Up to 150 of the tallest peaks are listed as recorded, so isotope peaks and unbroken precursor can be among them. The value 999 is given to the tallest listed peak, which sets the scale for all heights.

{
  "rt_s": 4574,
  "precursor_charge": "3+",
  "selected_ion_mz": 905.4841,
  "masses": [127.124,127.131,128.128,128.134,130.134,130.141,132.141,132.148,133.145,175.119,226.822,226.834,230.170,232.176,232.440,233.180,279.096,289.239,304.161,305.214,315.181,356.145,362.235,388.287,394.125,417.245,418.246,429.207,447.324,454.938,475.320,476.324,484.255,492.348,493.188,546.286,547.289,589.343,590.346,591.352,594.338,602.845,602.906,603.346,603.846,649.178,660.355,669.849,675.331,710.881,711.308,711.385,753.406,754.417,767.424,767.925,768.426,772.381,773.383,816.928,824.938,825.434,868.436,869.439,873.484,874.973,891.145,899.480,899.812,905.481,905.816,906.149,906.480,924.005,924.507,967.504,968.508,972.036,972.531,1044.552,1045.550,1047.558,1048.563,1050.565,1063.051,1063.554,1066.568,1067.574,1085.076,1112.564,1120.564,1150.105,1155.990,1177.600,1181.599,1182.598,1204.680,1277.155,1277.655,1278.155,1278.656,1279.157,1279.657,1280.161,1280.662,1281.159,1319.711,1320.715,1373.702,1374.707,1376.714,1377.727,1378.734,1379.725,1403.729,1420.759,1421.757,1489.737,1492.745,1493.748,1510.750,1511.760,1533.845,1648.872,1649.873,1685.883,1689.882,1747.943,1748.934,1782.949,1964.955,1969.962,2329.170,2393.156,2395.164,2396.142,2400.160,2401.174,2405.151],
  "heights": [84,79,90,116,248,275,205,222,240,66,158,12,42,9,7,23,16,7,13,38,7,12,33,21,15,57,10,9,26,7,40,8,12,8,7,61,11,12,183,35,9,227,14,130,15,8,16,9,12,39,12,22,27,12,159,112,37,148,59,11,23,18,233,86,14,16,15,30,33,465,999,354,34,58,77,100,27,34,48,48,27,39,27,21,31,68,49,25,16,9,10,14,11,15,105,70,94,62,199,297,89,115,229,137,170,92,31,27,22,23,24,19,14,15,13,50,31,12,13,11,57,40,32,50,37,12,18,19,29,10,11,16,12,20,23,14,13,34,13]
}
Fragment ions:
- 175.119: y1 +R
- 304.161: y2 +E
- 417.245: y3 +I
- 546.286: y4 +E
- 675.331: y5 +E
- 772.381: y6 +P
- 1204.680: y7 +K[+304.2071]
- 602.845: y7(2+)
- 1319.711: y8 +D
- 660.355: y8(2+)
- 1420.759: y9 +T
- 710.881: y9(2+)
- 1533.845: y10 +L
- 767.424: y10(2+)
- 1648.872: y11 +D
- 824.938: y11(2+)
- 1747.943: y12 +V
- 924.005: y13(2+) +V
- 1063.051: y15(2+) +YD
- 1120.564: y16(2+) +D
- 362.235: b1 +[+304.2071]-G
- 475.320: b2 +I
- 590.346: b3 +D
- 753.406: b4 +Y
- 868.436: b5 +D
- 967.504: b6 +V
- 1066.568: b7 +V
- 1181.599: b8 +D
- 1510.750: b11 +LTD
- 972.036: b12(2+) +K[+304.2071]
- 1085.076: b14(2+) +PE
- 594.338: y7-17(2+)
- 1403.729: y9-17
- 1492.745: b11-18
- 447.324: a2
- 899.480: precursor-18(3+)
- 905.481: precursor(3+)
- 279.096: int(DY)
- 356.145: int(PEE)
- 394.125: int(DYD)
- 493.188: int(DYDV)
- 305.214: intact tag
- 127.124: reporter
- 127.131: reporter
- 128.128: reporter
- 128.134: reporter
- 130.134: reporter
- 130.141: reporter
- 132.141: reporter
- 132.148: reporter
- 133.145: reporter
- 418.246: y3 isotope
- 476.324: b2 isotope
- 547.289: y4 isotope
- 591.352: b3 isotope
- 603.346: y7(2+) isotope
- 603.846: y7(2+) 2nd isotope
- 711.385: y9(2+) isotope
- 767.925: y10(2+) isotope
- 768.426: y10(2+) 2nd isotope
- 773.383: y6 isotope
- 825.434: y11(2+) isotope
- 869.439: b5 isotope
- 899.812: precursor-18(3+) isotope
- 905.816: precursor(3+) isotope
- 906.149: precursor(3+) 2nd isotope
- 906.480: precursor(3+) 3rd isotope
- 924.507: y13(2+) isotope
- 968.508: b6 isotope
- 972.531: b12(2+) isotope
- 1063.554: y15(2+) isotope
- 1067.574: b7 isotope
- 1182.598: b8 isotope
- 1320.715: y8 isotope
- 1421.757: y9 isotope
- 1493.748: b11-18 isotope
- 1511.760: b11 isotope
- 1649.873: y11 isotope
- 1748.934: y12 isotope
Shortlist:
1. [+304.2071]-GIDYDVVDLTDK[+304.2071]PEEIER [high, 99%]
Modifications: a TMTpro tag on the N-terminus and a TMTpro tag on K12
Formula: C107[13C]14H194N24[15N]4O41
Precursor mass error: -0.1 ppm
Explained intensity: 74%
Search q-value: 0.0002
Taxon: Bdellovibrio bacteriovorus
Neutral mass: 2713.430 Da

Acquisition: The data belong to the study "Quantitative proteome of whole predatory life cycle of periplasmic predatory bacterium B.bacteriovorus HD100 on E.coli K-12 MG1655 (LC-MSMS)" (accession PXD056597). Species sampled: Bdellovibrio bacteriovorus HD100. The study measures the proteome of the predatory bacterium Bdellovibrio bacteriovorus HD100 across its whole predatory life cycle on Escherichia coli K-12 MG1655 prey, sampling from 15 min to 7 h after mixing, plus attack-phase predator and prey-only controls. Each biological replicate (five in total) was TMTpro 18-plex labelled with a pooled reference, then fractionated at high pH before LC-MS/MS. The sample: strain: HD100 and K-12 MG1655; material: cell pellet; genotype: wild type; medium: Ca/HEPES buffer. The sample was digested using trypsin. Data were collected on Orbitrap Fusion Lumos.